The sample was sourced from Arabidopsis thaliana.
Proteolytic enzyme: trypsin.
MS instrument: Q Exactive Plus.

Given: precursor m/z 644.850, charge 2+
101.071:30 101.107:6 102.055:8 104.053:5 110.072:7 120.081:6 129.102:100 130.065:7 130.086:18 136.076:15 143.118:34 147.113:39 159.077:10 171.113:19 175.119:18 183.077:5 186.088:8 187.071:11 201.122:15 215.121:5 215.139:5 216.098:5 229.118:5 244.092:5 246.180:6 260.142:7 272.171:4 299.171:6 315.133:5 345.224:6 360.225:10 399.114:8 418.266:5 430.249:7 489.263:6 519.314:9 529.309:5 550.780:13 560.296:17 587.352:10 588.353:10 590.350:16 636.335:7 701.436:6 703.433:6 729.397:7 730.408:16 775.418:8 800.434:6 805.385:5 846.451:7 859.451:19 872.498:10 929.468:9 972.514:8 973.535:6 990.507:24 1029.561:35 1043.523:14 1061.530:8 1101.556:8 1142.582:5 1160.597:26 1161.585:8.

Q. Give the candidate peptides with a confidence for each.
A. {"KMGIEGIAENVK": "99%"}

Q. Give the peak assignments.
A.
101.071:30[unknown] 101.107:6[a1] 102.055:8[imm. E] 104.053:5[imm. M] 110.072:7[unknown] 120.081:6[unknown] 129.102:100[y1-H2O] 130.065:7[unknown] 130.086:18[y1-NH3] 136.076:15[unknown] 143.118:34[unknown] 147.113:39[y1] 159.077:10[unknown] 171.113:19[unknown] 175.119:18[unknown] 183.077:5[unknown] 186.088:8[unknown] 187.071:11[unknown] 201.122:15[unknown] 215.121:5[unknown] 215.139:5[unknown] 216.098:5[unknown] 229.118:5[unknown] 244.092:5[unknown] 246.180:6[y2] 260.142:7[b2] 272.171:4[unknown] 299.171:6[unknown] 315.133:5[unknown] 345.224:6[unknown] 360.225:10[y3] 399.114:8[unknown] 418.266:5[unknown] 430.249:7[b4] 489.263:6[y4] 519.314:9[unknown] 529.309:5[unknown] 550.780:13[unknown] 560.296:17[y5] 587.352:10[unknown] 588.353:10[unknown] 590.350:16[unknown] 636.335:7[prec-NH3(2+)] 701.436:6[unknown] 703.433:6[unknown] 729.397:7[b7] 730.408:16[y7] 775.418:8[unknown] 800.434:6[b8] 805.385:5[unknown] 846.451:7[unknown] 859.451:19[y8] 872.498:10[unknown] 929.468:9[b9] 972.514:8[unknown] 973.535:6[unknown] 990.507:24[unknown] 1029.561:35[y10] 1043.523:14[b10] 1061.530:8[unknown] 1101.556:8[unknown] 1142.582:5[b11] 1160.597:26[y11] 1161.585:8[unknown].